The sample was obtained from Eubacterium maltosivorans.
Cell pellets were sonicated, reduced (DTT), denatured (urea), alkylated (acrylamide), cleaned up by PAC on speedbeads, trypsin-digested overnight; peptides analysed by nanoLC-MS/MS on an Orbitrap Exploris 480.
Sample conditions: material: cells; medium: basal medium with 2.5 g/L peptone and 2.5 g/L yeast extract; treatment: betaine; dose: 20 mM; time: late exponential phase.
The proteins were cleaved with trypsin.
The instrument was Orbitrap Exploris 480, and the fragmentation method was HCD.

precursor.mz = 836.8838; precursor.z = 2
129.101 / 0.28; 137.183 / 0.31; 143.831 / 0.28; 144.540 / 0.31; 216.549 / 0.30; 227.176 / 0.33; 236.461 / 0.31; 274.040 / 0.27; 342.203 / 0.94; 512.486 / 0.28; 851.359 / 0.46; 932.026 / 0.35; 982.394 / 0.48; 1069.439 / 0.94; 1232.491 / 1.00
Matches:
- ILDVYSMGFNNEDR, probability 90%
Modified residues: none; Elemental formula: C72H109N19O25S; Cleavages seen: 6 of 13; Source protein: Oleate hydratase (CPZ25_004205, A0A4V1GLQ0); Position in protein: 164-177; Protein's organism: Eubacterium maltosivorans; Residues the ladder does not order: G8-R14
Peak identities: 851.359 is y7 | 982.394 is y8 | 1069.439 is y9 | 1232.491 is y10 | 227.176 is b2 | 342.203 is b3